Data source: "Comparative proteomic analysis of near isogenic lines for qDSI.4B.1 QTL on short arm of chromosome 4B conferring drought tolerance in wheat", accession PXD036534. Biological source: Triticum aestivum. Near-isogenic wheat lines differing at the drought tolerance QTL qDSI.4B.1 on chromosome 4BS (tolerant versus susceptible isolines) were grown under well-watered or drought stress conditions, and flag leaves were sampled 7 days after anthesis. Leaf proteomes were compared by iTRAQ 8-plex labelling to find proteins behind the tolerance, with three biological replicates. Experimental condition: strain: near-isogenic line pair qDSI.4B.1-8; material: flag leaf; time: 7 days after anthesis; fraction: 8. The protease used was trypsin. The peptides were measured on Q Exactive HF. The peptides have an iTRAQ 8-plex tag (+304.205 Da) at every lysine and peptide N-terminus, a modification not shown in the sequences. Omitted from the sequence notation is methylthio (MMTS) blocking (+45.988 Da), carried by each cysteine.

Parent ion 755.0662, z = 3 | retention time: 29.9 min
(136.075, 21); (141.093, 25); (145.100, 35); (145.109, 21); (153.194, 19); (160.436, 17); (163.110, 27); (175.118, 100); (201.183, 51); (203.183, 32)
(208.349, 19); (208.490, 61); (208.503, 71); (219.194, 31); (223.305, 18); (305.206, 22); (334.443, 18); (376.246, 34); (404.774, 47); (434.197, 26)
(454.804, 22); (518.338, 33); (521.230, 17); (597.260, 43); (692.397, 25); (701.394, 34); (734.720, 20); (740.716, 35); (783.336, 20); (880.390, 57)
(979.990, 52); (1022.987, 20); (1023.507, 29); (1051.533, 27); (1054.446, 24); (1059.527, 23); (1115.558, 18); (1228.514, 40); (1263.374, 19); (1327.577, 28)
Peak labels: y1 = 175.118, y4 = 434.197, y5 = 597.260, y6 = 783.336, y7 = 880.390, y9 = 1054.446, y11 = 1228.514, y12 = 1327.577, b1 = 376.246, b2++ = 404.774, b4++ = 518.338, b8++ = 692.397, imm. Y = 136.075
Plausible peptides:
  AKQVSSSSPWYGSDR, 0.99
Modified residues: only the fixed ones
Elemental formula: C85[13C]14H155N27[15N]2O31
Calculated mass: 2262.1854 Da
Intensity explained: 39%
Bond coverage: 10 of 14
Neutral mass: 2262.177 Da